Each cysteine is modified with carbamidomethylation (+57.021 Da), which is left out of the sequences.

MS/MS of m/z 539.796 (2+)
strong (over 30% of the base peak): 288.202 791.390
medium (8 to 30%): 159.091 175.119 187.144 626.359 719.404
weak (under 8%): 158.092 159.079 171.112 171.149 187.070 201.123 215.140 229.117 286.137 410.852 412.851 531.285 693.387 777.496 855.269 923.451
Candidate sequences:
#1 ADVFMRAIR (confidence 35%)
Measured neutral mass: 1077.577 Da
Assignments: y1-NH3 (158.092), a2 (159.079), y1 (175.119), b2 (187.070), b3 (286.137), y2 (288.202), parent-NH3^2+ (531.285), b7 (791.390)

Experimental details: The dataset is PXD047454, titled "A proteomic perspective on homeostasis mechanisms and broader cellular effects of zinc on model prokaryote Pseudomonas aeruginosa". The origin of the sample is Pseudomonas aeruginosa PAO1. Sample conditions: material: cells; medium: M9 minimal medium; time: 16 h (mid-log phase). Proteins were subjected to digestion with trypsin. The mass spectrometer used for acquisition was Q Exactive.